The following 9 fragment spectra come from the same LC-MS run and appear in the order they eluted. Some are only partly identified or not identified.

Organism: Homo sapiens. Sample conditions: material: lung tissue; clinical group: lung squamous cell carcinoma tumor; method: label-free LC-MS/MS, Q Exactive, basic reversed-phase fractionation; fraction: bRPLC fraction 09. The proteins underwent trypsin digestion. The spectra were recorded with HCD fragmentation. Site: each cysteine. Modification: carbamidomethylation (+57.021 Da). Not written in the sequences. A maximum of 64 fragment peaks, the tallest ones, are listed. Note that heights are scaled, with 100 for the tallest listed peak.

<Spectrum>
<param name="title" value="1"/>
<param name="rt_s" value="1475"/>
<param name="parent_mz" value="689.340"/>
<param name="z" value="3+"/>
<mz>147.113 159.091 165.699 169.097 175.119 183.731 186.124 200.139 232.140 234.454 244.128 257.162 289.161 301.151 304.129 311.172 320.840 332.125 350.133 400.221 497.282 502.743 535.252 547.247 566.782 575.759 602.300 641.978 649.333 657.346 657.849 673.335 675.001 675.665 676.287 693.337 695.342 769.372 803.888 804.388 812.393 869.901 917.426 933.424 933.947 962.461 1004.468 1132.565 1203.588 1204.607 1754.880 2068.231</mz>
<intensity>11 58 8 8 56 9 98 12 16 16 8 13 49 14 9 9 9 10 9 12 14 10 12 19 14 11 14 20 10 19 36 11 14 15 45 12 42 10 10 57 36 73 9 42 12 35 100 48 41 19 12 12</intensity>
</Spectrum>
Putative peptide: (+43.01)-VGKDSFWAKAEKEEENR, good
From protein: Drebrin-like protein (DBNL, Q9UJU6); Location: 174-190; Precursor neutral mass: 2064.998 Da
Peak annotations: 159.091 -> imm(W), 175.119 -> y1, 186.124 -> internal GK, 200.139 -> internal AK, 244.128 -> internal KD, 289.161 -> y2, 301.151 -> internal GKD, 311.172 -> b3-NH3, 332.125 -> internal DSF-H2O, 350.133 -> internal DSF, 400.221 -> internal AKAE, 502.743 -> y8++, 547.247 -> y4, 566.782 -> y9++, 602.300 -> y10++, 641.978 -> y16+++, 676.287 -> y5, 695.342 -> y11++, 803.888 -> y13-NH3++, 804.388 -> y6, 812.393 -> y13++, 869.901 -> y14++, 917.426 -> b8-NH3, 933.424 -> y7, 933.947 -> y15++, 962.461 -> y16++, 1004.468 -> y8, 1132.565 -> y9, 1203.588 -> y10

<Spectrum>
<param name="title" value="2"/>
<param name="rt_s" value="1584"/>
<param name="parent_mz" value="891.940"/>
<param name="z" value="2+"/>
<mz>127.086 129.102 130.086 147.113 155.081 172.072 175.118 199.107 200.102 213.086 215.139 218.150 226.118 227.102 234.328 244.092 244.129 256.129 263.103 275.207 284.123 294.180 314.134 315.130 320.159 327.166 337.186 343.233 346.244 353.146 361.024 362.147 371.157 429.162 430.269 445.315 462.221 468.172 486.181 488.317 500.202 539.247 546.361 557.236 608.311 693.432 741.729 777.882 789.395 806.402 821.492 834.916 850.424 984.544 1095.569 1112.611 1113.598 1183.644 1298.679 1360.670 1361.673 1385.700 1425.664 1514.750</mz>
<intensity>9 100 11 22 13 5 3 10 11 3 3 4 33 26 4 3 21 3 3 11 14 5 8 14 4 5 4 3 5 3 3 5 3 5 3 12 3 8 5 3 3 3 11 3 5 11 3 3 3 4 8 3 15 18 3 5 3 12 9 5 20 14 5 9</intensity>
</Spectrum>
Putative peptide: (+43.01)-AGPESDAQYQFTGIKK, firm
From protein: ATP synthase F(0) complex subunit k, mitochondrial (ATP5MK, Q96IX5); Location: 2-17; Precursor neutral mass: 1781.865 Da
Peak annotations: 129.102 -> y1-H2O, 130.086 -> y1-NH3, 147.113 -> y1, 172.072 -> b2, 275.207 -> y2, 284.123 -> internal GPE, 314.134 -> internal PES, 315.130 -> internal DAQ, 371.157 -> internal GPES, 429.162 -> internal PESD, 445.315 -> y4, 500.202 -> internal PESDA, 546.361 -> y5, 693.432 -> y6, 806.402 -> y14++, 821.492 -> y7, 834.916 -> y15++, 984.544 -> y8, 1095.569 -> y9-NH3, 1112.611 -> y9, 1183.644 -> y10, 1298.679 -> y11, 1385.700 -> y12, 1514.750 -> y13

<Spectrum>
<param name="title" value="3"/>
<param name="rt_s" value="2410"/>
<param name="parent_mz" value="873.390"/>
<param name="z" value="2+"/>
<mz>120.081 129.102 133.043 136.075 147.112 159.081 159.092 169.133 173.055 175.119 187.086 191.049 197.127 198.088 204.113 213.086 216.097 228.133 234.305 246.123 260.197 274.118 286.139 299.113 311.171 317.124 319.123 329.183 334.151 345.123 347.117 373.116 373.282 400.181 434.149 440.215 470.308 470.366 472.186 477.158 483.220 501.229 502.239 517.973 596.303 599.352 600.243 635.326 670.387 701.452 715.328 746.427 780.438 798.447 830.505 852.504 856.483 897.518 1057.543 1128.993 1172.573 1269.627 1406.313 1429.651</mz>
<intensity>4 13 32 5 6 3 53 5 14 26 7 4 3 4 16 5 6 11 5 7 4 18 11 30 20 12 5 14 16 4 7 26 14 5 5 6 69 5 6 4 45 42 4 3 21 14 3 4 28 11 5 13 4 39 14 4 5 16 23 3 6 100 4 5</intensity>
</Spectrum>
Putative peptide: (+43.01)-SWCPDCVQAEPVVR, firm
From protein: Thioredoxin domain-containing protein 17 (TXNDC17, Q9BRA2); Location: 41-54; Precursor neutral mass: 1744.765 Da
Peak annotations: 133.043 -> imm(C(cam)), 159.092 -> imm(W), 169.133 -> internal PV-CO, 175.119 -> y1, 197.127 -> internal PV, 213.086 -> internal PD, 228.133 -> internal VQ, 299.113 -> b2-H2O, 317.124 -> b2, 319.123 -> internal WC-CO, 347.117 -> internal WC, 373.116 -> internal CPD, 470.308 -> y4, 472.186 -> internal PDCV, 477.158 -> b3, 599.352 -> y5, 600.243 -> internal PDCVQ, 670.387 -> y6, 715.328 -> y12++, 780.438 -> y7-H2O, 798.447 -> y7, 897.518 -> y8, 1057.543 -> y9, 1172.573 -> y10, 1269.627 -> y11, 1429.651 -> y12

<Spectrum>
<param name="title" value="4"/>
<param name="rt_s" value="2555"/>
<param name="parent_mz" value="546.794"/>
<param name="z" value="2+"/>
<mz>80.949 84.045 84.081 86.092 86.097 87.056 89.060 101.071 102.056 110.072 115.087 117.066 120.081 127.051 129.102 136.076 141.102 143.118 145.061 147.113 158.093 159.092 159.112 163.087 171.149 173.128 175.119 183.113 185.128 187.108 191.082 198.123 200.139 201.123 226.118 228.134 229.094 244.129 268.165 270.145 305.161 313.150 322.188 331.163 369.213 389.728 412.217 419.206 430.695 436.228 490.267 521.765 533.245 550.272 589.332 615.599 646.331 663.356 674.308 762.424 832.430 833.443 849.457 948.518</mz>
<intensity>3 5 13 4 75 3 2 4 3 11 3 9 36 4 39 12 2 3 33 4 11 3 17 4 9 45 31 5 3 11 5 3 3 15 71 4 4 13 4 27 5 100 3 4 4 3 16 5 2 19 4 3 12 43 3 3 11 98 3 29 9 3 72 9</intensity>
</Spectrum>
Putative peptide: (+43.01)-TVSVLNGGFR, firm
From protein: Thiosulfate sulfurtransferase (TST, Q16762); Location: 123-132; Precursor neutral mass: 1091.573 Da
Peak annotations: 86.097 -> imm(L/I), 87.056 -> imm(N), 117.066 -> a1, 120.081 -> imm(F), 145.061 -> b1, 158.093 -> y1-NH3, 159.112 -> internal VS-CO, 175.119 -> y1, 187.108 -> internal VS, 200.139 -> internal LN-CO, 226.118 -> b2-H2O, 228.134 -> internal LN, 229.094 -> internal NGG, 244.129 -> b2, 305.161 -> y2-NH3, 313.150 -> b3-H2O, 322.188 -> y2, 331.163 -> b3, 412.217 -> b4-H2O, 419.206 -> y4-NH3, 436.228 -> y4, 533.245 -> y5-NH3, 550.272 -> y5, 646.331 -> y6-NH3, 663.356 -> y6, 762.424 -> y7, 832.430 -> y8-NH3, 849.457 -> y8, 948.518 -> y9

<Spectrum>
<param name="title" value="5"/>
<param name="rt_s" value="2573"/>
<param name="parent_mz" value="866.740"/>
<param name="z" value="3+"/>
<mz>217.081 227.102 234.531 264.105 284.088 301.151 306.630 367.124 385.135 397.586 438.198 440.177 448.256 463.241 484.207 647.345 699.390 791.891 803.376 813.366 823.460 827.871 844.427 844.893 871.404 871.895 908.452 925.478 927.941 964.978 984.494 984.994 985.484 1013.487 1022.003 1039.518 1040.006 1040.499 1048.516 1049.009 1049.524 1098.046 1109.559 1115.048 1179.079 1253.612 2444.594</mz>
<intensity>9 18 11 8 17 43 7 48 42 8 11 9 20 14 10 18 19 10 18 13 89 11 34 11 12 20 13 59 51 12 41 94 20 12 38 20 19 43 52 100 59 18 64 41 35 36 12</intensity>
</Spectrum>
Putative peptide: EGDTVQLLCRGDGSPSPEYTLFR with an M+1 precursor, fair; else EGDTVQ(+0.98)LLCRGDGSPSPEYTLFR, speculative
The 1 Da shift has two readings: isotope or deamidation.
From protein: Basal cell adhesion molecule (BCAM, P50895); Location: 283-305; Precursor neutral mass: 2597.198 Da (M+1 peak)
Peak annotations, assuming the first: 284.088 -> b3-H2O, 385.135 -> b4-H2O, 463.241 -> y7++, 484.207 -> b5-H2O, 699.390 -> y5, 827.871 -> b16-H2O++, 871.404 -> y15++, 908.452 -> y7-NH3, 925.478 -> y7, 927.941 -> y16++, 984.494 -> y17++, 984.994 -> y17++ isotope, 1039.518 -> y18-H2O++, 1040.006 -> y18-NH3++, 1040.499 -> y18-NH3++ isotope, 1048.516 -> y18++, 1049.009 -> y18++ isotope, 1098.046 -> y19++, 1109.559 -> y9, 1253.612 -> y11

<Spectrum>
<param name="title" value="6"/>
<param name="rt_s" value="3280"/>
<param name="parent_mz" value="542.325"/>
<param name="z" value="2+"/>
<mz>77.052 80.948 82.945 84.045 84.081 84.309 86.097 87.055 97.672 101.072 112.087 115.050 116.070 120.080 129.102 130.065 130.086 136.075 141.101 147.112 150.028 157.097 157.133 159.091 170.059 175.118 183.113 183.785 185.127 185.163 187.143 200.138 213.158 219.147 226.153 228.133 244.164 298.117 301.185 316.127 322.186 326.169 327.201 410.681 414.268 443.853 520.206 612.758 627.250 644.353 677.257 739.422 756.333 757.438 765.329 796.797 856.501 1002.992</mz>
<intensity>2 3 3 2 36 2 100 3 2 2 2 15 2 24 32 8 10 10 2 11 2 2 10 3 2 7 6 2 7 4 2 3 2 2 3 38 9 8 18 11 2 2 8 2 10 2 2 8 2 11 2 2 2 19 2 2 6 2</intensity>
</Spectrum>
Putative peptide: (+43.01)-ALVLTEIGPK, firm
From protein: Inositol monophosphatase 2 (IMPA2, O14732); Location: 168-177; Precursor neutral mass: 1082.635 Da
Peak annotations: 84.045 -> imm(E-H2O), 84.081 -> imm(K-NH3), 86.097 -> imm(L/I), 87.055 -> a1, 115.050 -> b1, 129.102 -> y1-H2O, 130.086 -> y1-NH3, 147.112 -> y1, 185.163 -> internal LV-CO, 200.138 -> a2, 213.158 -> internal LV, 226.153 -> y2-H2O, 228.133 -> b2, 244.164 -> y2, 301.185 -> y3, 327.201 -> b3, 414.268 -> y4, 644.353 -> y6, 739.422 -> y7-H2O, 757.438 -> y7, 856.501 -> y8

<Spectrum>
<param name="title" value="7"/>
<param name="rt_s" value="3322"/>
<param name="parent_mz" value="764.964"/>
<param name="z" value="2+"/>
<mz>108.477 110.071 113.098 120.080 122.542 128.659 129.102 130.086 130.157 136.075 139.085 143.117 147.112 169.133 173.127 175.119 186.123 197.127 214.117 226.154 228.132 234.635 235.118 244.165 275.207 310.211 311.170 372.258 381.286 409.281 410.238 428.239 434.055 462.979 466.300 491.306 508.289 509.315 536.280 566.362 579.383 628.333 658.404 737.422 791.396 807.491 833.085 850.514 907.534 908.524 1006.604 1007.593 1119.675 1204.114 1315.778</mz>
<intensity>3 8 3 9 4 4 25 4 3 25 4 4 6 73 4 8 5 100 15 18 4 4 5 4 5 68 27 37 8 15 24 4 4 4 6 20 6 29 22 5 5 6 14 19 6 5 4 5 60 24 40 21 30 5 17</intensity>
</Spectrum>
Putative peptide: (+43.01)-GIPVLVGLLDHPKK, firm
From protein: Catenin delta-1 (CTNND1, O60716); Location: 409-422; Precursor neutral mass: 1527.913 Da
Peak annotations: 110.071 -> imm(H), 129.102 -> y1-H2O, 130.086 -> y1-NH3, 147.112 -> y1, 186.123 -> a2, 214.117 -> b2, 275.207 -> y2, 310.211 -> internal IPV, 311.170 -> b3, 372.258 -> y3, 409.281 -> internal PVLV, 410.238 -> b4, 466.300 -> internal PVLVG, 491.306 -> y4-H2O, 509.315 -> y4, 579.383 -> internal PVLVGL, 658.404 -> y12++, 737.422 -> y6, 850.514 -> y7, 907.534 -> y8, 1006.604 -> y9, 1119.675 -> y10

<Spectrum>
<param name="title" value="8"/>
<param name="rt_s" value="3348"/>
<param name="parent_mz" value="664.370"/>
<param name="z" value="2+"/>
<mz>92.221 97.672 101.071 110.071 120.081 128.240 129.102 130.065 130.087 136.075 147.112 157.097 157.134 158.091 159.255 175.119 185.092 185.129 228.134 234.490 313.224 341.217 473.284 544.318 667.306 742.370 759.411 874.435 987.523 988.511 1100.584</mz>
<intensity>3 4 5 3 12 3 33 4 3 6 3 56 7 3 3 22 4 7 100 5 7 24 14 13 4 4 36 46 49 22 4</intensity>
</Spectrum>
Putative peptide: (+43.01)-LAILDSQAGQIR, firm
From protein: Pleckstrin homology-like domain family B member 1 (PHLDB1, Q86UU1); Location: 848-859; Precursor neutral mass: 1326.725 Da
Peak annotations: 101.071 -> imm(Q), 129.102 -> a1, 157.097 -> b1, 157.134 -> internal AI-CO, 158.091 -> y1-NH3, 175.119 -> y1, 185.129 -> internal AI, 228.134 -> b2, 313.224 -> a3, 341.217 -> b3, 473.284 -> y4, 544.318 -> y5, 759.411 -> y7, 874.435 -> y8, 987.523 -> y9

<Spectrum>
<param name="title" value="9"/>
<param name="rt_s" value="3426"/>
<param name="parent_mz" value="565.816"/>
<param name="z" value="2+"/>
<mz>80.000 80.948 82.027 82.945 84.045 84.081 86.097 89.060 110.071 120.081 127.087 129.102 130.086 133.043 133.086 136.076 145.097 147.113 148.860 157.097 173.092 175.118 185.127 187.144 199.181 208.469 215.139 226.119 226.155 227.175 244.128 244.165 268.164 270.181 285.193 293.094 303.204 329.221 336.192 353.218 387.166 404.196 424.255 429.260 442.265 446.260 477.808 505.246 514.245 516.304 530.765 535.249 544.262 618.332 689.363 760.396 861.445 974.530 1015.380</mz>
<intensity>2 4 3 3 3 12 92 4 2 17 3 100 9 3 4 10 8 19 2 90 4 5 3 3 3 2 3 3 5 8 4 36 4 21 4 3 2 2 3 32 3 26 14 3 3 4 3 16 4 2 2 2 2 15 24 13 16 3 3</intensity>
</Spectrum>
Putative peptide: (+43.01)-ILTAALTCPK, firm
From protein: DENN domain-containing protein 4C (DENND4C, Q5VZ89); Location: 1079-1088; Precursor neutral mass: 1129.617 Da
Peak annotations: 84.081 -> imm(K-NH3), 86.097 -> imm(L/I), 129.102 -> a1, 130.086 -> y1-NH3, 133.043 -> imm(C(cam)), 145.097 -> internal TA-CO, 147.113 -> y1, 157.097 -> b1, 173.092 -> internal TA, 185.127 -> internal AL, 187.144 -> internal LT-CO, 215.139 -> internal LT, 226.119 -> internal TAA-H2O, 226.155 -> y2-H2O, 244.128 -> internal TAA, 244.165 -> y2, 270.181 -> b2, 353.218 -> b3-H2O, 387.166 -> y3-NH3, 404.196 -> y3, 424.255 -> b4-H2O, 442.265 -> b4, 505.246 -> y4, 618.332 -> y5, 689.363 -> y6, 760.396 -> y7, 861.445 -> y8, 974.530 -> y9